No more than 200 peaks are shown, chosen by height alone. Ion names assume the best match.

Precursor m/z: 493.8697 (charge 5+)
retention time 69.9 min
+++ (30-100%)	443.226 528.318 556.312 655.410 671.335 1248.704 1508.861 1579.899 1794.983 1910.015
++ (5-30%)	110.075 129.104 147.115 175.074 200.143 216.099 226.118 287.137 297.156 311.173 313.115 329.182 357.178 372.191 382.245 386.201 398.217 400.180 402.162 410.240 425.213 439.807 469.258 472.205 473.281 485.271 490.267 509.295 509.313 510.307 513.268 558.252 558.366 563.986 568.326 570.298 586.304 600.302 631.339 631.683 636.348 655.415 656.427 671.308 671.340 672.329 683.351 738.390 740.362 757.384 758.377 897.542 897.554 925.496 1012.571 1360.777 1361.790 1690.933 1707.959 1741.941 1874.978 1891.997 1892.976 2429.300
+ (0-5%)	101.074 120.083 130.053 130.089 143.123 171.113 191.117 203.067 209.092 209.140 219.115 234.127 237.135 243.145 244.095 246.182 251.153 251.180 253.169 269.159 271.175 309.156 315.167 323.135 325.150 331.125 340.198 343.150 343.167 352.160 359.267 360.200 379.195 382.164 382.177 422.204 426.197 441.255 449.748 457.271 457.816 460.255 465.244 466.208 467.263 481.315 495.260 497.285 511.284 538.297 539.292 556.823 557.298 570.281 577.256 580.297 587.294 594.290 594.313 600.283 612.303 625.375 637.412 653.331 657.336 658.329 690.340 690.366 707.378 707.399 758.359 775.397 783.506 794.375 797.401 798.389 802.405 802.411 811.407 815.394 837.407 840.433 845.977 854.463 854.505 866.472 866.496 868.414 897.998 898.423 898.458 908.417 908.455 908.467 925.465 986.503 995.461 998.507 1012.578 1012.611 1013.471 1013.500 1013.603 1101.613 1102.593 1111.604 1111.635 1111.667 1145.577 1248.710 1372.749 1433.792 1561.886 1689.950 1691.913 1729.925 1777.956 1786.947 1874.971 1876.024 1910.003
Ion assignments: 147.115 y1+ +K, 246.182 y2+ +V, 359.267 y3+ +L, 558.366 y6+ +GAA, 655.415 y7+ +P, 783.506 y8+ +K, 897.554 y9+ +N, 1012.578 y10+ +D, 1111.667 y11+ +V, 1248.704 y12+ +H, 1361.790 y13+ +L, 1508.861 y14+ +F, 1579.899 y15+ +A, 1707.959 y16+ +Q, 1794.983 y17+ +S, 897.998 y17++, 1910.015 y18+ +D, 200.143 b2+ +AK, 271.175 b3+ +A, 386.201 b4+ +D, 443.226 b5+ +G, 556.312 b6+ +I, 671.335 b7+ +D, 758.359 b8+ +S, 129.104 y1-H2O+, 130.089 y1-NH3+, 1561.886 y15-H2O+, 1689.950 y16-H2O+, 1690.933 y16-NH3+, 845.977 y16-NH3++, 1777.956 y17-NH3+, 1891.997 y18-H2O+, 1892.976 y18-NH3+, 253.169 b3-H2O+, 425.213 b5-H2O+, 426.197 b5-NH3+, 538.297 b6-H2O+, 539.292 b6-NH3+, 653.331 b7-H2O+, 740.362 b8-H2O+, 868.414 b9-H2O+, 600.302 b12-H2O++, 528.318 a6+, 490.267 precursor-H2O^5, 171.113 int. GI, 175.074 int. DS-CO, 191.117 int. AF-CO, 203.067 int. DS, 209.140 int. HV-CO, 216.099 int. SQ, 219.115 int. AF, 226.118 int. PGA, 237.135 int. HV, 243.145 int. NK, 244.095 int. ADG, 251.153 int. LH, 287.137 int. SQA, 297.156 int. PGAA, 313.115 int. DSQ-H2O, 315.167 int. KAD, 331.125 int. DSQ, 340.198 int. NKP, 352.160 int. HVD, 357.178 int. ADGI, 372.191 int. KADG, 398.217 int. FLH, 402.162 int. DSQA, 410.240 int. PGAAL, 460.255 int. QAFL, 465.244 int. LHVD, 466.208 int. HVDN, 469.258 int. AFLH, 497.285 int. FLHV, 509.313 int. PGAALV, 120.083 imm F
Best match: AKADGIDSQAFLHVDNKPGAALVK (0.99)
Modifications: none; Chemical formula: C109H177N31O34; Calculated monoisotopic mass: 2464.3074 Da; Error: +1.9 ppm; Matched intensity: 58%; Cleavages seen: 20 of 23; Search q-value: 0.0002; Organism: Fasciola hepatica; Measured neutral mass: 2464.312 Da; Order not fixed by the main ion series: A1-K2, G19-A21

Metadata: The sample was taken from Fasciola hepatica. Recorded for this sample: material: extracellular vesicles from excretory-secretory products; time: adult stage, 5 h culture; extract: gravity flow dialysis isolation. Proteolysis was carried out with trypsin.